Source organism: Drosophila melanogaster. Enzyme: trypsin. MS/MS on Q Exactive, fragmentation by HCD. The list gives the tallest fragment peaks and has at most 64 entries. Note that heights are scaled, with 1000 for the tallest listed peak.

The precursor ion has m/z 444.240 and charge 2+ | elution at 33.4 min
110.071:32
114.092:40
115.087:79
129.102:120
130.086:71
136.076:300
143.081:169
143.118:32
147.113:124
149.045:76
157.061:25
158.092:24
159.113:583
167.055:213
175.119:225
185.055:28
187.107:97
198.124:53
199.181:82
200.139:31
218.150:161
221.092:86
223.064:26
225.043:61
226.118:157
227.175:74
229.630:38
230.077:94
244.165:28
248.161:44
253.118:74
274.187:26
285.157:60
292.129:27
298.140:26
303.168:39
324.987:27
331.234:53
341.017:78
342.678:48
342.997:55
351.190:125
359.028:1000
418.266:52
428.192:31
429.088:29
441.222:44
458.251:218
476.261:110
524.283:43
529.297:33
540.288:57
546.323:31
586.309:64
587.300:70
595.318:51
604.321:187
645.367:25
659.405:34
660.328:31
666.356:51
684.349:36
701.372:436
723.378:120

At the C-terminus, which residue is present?
Arginine (R)

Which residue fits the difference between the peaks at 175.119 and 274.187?
The gap is 99.068, which matches valine (V), residue mass 99.068.

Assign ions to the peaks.
175.119: y1
274.187: y2
476.261: y3
604.321: y4
701.372: y5
351.190: y5 2+
187.107: b2
158.092: y1-NH3
458.251: y3-H2O
586.309: y4-H2O
684.349: y5-NH3
342.678: y5-NH3 2+
159.113: a2
428.192: internal PQW[Oxidation]

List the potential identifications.
SVPQW[Oxidation]VR
Probability correct: 90%